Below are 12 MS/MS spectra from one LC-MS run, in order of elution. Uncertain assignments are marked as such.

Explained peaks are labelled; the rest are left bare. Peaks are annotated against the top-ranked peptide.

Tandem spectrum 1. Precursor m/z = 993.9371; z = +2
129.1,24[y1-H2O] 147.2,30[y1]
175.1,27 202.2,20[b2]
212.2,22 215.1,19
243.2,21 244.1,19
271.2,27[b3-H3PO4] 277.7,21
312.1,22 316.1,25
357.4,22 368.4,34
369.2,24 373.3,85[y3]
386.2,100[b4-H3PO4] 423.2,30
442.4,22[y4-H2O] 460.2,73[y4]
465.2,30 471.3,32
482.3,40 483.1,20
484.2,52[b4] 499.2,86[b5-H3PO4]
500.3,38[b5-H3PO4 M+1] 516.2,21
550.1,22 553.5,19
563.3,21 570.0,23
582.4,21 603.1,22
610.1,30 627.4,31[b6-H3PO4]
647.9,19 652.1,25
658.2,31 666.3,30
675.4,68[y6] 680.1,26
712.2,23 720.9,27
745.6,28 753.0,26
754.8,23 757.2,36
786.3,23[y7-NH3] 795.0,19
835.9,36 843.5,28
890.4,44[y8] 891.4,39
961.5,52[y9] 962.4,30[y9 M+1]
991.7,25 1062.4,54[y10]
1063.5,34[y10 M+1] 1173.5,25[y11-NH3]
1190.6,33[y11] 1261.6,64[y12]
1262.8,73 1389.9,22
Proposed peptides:
1) SNS(ph)DLQAQTASQSQSPEK via the M+1 peak [more likely than not]
2) S(ph)NSDLQAQTASQSQSPEK via the M+1 peak [less likely]

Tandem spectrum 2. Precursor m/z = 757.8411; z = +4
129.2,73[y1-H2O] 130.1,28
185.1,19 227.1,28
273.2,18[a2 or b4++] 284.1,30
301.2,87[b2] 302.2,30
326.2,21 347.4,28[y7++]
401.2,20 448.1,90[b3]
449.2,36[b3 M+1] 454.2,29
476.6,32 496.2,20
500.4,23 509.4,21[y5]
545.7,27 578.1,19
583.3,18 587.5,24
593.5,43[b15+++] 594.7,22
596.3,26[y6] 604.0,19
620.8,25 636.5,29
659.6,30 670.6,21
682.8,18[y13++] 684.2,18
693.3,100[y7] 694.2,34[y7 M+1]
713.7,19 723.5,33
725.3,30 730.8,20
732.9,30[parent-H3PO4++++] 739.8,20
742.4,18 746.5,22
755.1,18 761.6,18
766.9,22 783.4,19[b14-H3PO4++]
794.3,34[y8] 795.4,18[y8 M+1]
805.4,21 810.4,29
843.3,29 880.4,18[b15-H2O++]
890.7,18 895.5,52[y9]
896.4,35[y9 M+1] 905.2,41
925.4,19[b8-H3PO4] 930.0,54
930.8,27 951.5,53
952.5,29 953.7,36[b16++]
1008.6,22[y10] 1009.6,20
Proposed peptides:
1) YHFPS(ph)SSHSHSNSQNELLTTPSSSSTK via the M+1 peak [less likely]
2) YHFPSSS(ph)HSHSNSQNELLTTPSSSSTK via the M+1 peak [less likely]
3) YHFPSSSHSHS(ph)NSQNELLTTPSSSSTK via the M+1 peak [less likely]
4) YHFPSS(ph)SHSHSNSQNELLTTPSSSSTK via the M+1 peak [less likely]

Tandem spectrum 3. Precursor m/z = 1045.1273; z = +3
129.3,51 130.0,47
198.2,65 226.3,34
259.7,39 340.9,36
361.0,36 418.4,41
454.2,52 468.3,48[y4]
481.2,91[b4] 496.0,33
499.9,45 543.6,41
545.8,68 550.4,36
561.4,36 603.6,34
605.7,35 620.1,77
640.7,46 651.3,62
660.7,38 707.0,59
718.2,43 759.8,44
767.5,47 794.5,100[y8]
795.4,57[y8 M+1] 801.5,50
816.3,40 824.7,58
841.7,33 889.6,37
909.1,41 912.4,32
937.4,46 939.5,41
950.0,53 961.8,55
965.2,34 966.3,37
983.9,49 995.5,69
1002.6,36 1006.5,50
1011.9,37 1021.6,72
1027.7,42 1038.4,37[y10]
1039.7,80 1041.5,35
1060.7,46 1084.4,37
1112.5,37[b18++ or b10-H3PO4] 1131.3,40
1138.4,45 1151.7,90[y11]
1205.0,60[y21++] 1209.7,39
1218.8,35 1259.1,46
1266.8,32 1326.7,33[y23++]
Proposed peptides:
1) QANS(ph)DENNEQEEQQEKIEDVGAVSHPK via the M+1 peak [more likely than not]

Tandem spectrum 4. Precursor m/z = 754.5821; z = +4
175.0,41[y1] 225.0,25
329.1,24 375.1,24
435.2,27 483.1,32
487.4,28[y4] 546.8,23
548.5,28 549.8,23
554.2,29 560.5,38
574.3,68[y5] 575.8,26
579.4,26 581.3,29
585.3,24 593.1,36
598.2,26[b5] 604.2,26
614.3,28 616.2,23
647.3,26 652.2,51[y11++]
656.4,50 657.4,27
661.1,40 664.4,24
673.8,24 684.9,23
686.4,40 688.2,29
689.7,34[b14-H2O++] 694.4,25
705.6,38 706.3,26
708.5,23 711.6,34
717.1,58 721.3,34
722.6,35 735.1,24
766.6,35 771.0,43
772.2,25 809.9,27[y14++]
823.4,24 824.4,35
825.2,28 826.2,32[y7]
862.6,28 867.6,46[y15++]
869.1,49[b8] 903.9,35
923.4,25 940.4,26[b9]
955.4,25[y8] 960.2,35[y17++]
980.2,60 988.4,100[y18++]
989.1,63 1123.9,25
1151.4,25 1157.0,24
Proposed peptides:
1) T(ph)SQSNVGDAVGNADSVEFNSEHDSPSKR via the M+1 peak [less likely]
2) TSQS(ph)NVGDAVGNADSVEFNSEHDSPSKR via the M+1 peak [less likely]
3) TS(ph)QSNVGDAVGNADSVEFNSEHDSPSKR via the M+1 peak [less likely]

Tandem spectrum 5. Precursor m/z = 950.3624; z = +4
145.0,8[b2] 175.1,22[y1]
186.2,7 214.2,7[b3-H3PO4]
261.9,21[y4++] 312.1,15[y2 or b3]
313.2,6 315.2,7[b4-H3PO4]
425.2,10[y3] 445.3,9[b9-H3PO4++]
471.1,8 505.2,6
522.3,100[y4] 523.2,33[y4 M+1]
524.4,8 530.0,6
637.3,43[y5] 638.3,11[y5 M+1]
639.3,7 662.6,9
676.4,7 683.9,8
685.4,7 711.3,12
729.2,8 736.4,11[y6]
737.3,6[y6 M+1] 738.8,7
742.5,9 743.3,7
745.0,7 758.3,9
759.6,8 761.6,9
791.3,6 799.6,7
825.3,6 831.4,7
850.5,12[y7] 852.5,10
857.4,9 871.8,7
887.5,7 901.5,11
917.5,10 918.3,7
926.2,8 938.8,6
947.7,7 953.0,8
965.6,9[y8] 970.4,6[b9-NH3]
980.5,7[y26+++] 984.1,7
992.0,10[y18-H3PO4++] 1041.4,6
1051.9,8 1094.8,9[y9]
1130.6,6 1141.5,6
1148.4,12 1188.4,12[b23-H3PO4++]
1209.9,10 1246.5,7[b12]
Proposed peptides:
1) SGS(ph)TTDDDKGSDKEDVMGDGS(ph)NDDDEDNVDPLHR via the M+1 peak [about even]
2) SGSTTDDDKGS(ph)DKEDVMGDGS(ph)NDDDEDNVDPLHR via the M+1 peak [less likely]
3) SGST(ph)TDDDKGSDKEDVMGDGS(ph)NDDDEDNVDPLHR via the M+1 peak [less likely]
4) SGSTT(ph)DDDKGSDKEDVMGDGS(ph)NDDDEDNVDPLHR via the M+1 peak [less likely]

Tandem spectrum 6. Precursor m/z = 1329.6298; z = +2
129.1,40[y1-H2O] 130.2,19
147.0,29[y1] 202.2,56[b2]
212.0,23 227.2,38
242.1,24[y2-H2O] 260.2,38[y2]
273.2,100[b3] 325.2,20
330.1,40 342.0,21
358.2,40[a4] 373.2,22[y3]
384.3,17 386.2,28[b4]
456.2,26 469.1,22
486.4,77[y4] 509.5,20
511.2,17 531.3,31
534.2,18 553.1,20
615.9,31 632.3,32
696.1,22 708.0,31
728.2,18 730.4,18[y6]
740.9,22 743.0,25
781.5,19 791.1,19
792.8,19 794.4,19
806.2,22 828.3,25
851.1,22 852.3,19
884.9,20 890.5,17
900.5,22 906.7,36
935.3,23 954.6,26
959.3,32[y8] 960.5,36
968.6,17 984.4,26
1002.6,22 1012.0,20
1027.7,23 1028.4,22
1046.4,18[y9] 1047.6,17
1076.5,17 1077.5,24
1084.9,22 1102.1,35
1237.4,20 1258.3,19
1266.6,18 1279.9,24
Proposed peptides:
1) SNAIGAQTQSNKET(ph)TSDNEDLLIK via the M+1 peak [less likely]
2) SNAIGAQTQSNKETT(ph)SDNEDLLIK via the M+1 peak [less likely]
3) SNAIGAQTQSNKETTS(ph)DNEDLLIK via the M+1 peak [less likely]
4) SNAIGAQTQS(ph)NKETTSDNEDLLIK via the M+1 peak [less likely]

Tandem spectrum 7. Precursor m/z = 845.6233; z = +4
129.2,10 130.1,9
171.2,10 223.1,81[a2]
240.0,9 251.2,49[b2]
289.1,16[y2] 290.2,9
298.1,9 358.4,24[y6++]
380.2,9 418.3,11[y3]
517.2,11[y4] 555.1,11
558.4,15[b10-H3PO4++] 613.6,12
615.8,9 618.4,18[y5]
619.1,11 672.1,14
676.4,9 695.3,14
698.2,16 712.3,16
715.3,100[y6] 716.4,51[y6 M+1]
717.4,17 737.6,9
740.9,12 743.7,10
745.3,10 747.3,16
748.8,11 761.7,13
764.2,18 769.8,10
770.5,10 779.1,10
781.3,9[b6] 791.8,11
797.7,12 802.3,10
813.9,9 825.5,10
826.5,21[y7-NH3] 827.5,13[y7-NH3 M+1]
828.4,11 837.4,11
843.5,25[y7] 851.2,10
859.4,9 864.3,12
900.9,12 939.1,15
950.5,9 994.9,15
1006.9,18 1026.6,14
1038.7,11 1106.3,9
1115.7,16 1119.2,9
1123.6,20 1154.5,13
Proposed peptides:
1) HIS(ph)TDFSDDDLEKEEHNDQSLQPTVENR via the M+1 peak [about even]
2) HIST(ph)DFSDDDLEKEEHNDQSLQPTVENR via the M+1 peak [less likely]
3) HISTDFS(ph)DDDLEKEEHNDQSLQPTVENR via the M+1 peak [less likely]

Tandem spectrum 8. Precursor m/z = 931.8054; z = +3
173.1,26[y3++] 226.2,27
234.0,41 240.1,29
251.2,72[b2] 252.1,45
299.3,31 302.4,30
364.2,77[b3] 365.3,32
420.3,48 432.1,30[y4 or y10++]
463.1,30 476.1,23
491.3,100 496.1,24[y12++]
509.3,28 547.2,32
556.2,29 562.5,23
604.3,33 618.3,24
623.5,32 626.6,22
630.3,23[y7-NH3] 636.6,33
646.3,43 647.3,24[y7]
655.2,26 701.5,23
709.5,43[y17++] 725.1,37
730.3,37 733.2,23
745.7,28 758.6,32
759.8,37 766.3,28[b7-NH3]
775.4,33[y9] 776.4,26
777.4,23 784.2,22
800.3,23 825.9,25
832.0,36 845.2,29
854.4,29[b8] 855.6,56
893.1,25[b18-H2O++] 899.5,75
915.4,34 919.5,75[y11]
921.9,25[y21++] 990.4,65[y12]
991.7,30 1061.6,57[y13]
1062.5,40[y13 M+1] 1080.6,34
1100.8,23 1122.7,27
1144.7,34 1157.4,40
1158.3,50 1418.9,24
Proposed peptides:
1) IHLPPPQAPAVSS(ph)PGTTAAGSGAGTGSGIR via the M+1 peak [about even]
2) IHLPPPQAPAVS(ph)SPGTTAAGSGAGTGSGIR via the M+1 peak [less likely]

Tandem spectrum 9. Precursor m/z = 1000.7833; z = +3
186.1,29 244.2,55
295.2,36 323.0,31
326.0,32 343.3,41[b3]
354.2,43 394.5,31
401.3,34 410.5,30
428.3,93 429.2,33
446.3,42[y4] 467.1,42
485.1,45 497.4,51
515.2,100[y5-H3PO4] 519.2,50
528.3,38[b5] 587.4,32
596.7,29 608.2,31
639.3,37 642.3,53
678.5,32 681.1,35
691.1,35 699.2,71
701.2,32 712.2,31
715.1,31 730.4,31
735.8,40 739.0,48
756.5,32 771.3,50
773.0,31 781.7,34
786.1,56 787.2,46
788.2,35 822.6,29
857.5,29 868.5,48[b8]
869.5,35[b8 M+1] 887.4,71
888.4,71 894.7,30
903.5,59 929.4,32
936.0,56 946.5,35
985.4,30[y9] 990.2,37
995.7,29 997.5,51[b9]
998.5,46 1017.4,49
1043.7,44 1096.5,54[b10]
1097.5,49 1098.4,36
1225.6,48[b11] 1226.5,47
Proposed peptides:
1) RADQGPQDEVEATQM(ox)NDLTSAIS(ph)PSSR via the M+1 peak [more likely than not]
2) RADQGPQDEVEATQM(ox)NDLTSAISPSS(ph)R via the M+1 peak [less likely]

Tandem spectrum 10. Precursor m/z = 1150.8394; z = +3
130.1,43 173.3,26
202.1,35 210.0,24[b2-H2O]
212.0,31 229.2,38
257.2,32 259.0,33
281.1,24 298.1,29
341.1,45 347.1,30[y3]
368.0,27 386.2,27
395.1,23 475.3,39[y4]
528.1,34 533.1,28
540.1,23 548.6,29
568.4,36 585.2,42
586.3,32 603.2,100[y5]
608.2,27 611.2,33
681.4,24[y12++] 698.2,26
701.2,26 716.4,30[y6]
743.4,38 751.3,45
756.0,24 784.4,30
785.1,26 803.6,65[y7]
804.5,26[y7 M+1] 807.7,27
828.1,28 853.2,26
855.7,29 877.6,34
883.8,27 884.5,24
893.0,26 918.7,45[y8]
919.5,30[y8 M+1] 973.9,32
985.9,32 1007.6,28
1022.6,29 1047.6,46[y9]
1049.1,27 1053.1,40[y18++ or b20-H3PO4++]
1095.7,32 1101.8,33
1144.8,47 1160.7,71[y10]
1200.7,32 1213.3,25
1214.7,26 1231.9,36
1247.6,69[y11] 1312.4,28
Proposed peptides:
1) INNSGSNNNDNSNYTQS(ph)PSNSLEDSIQQTVK via the M+1 peak [about even]
2) INNSGSNNNDNSNYTQSPS(ph)NSLEDSIQQTVK via the M+1 peak [less likely]
3) INNSGSNNNDNSNYT(ph)QSPSNSLEDSIQQTVK via the M+1 peak [less likely]

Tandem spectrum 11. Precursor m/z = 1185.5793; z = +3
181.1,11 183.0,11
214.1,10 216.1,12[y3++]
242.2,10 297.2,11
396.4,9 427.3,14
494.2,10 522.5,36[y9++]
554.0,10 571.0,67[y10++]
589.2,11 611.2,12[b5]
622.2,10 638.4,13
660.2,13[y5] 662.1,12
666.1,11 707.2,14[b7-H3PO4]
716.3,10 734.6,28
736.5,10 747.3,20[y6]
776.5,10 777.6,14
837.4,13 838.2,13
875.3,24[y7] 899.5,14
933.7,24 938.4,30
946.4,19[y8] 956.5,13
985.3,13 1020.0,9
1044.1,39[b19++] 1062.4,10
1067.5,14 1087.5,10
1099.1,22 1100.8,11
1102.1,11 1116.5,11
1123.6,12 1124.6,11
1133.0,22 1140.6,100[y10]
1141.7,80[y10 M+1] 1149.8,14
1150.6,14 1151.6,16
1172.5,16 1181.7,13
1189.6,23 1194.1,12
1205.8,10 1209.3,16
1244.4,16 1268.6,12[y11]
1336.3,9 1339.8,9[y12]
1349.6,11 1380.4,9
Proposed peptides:
1) N(deam)S(ph)QISPPNSQIPINSQTLSQAQPPAQSQTQQR [about even]
2) NS(ph)Q(deam)ISPPNSQIPINSQTLSQAQPPAQSQTQQR [less likely]
3) NS(ph)QISPPN(deam)SQIPINSQTLSQAQPPAQSQTQQR [less likely]

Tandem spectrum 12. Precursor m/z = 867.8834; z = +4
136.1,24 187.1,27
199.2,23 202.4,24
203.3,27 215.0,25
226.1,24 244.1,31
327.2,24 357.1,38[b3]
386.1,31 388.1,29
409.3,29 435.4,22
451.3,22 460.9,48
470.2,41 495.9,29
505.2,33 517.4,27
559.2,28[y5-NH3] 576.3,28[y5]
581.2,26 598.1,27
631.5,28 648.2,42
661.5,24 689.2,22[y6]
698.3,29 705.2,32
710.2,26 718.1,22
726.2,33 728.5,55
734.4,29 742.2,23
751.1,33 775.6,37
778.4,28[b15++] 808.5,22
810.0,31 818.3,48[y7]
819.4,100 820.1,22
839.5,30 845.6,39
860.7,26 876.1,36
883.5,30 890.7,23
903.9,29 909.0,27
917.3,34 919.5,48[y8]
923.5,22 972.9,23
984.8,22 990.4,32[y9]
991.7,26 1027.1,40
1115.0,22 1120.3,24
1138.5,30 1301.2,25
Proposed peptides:
1) KEVS(ph)NSTVDADNGASDFEAGQQFATELDQGEK via the M+1 peak [less likely]
2) KEVSNS(ph)TVDADNGASDFEAGQQFATELDQGEK via the M+1 peak [less likely]
3) KEVSNSTVDADNGAS(ph)DFEAGQQFATELDQGEK via the M+1 peak [less likely]
4) KEVSNST(ph)VDADNGASDFEAGQQFATELDQGEK via the M+1 peak [less likely]

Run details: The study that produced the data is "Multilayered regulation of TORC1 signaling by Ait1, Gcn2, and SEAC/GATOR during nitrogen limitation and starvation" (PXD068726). The sample is from Saccharomyces cerevisiae. The study examines how the TORC1 regulators Ait1, Gcn2 and SEAC/GATOR tune TORC1 signalling in budding yeast as cells shift from glutamine to proline medium and then to complete nitrogen starvation. Phosphoproteomics, with total protein measured from the enrichment flow-through, is compared across mutant strains and nitrogen conditions. Peptides were generated by digestion with trypsin. The instrument in this experiment was Orbitrap Fusion Lumos. Low-resolution MS/MS; allow 0.5 m/z on fragment masses.